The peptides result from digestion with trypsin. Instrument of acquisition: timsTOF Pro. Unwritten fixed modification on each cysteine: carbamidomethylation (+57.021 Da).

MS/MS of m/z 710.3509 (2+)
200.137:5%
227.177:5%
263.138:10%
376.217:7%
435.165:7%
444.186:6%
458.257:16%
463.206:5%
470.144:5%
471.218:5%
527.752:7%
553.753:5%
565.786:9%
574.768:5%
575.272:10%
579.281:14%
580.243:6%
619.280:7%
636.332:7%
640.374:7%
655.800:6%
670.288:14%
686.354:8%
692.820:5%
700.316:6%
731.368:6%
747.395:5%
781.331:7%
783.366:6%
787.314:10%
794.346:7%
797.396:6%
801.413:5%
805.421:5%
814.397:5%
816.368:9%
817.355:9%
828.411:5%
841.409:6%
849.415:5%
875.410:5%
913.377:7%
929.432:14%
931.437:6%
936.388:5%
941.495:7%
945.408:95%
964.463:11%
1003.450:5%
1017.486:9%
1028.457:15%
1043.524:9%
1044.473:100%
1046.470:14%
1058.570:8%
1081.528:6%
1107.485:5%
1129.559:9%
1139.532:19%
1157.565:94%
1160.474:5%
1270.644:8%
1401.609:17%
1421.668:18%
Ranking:
#1 SEKIDNEEVLIM, 0.99
Molecular formula: C60H102N14O23S
Monoisotopic mass: 1418.6963 Da
Error: -6.4 ppm
Intensity explained: 47%
Bond coverage: 6 of 11
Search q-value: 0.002
Precursor neutral mass: 1418.687 Da
Specificity: one end was not made by the enzyme
Order taken from the database: S1-I4, D5-E7
Fragment assignments: 263.138 = y(2) | 376.217 = y(3) | 458.257 = b(4) | 579.281 = b(10)++ | 816.368 = b(7) | 945.408 = b(8) | 1044.473 = b(9) | 1129.559 = a(10) | 1157.565 = b(10) | 1270.644 = b(11)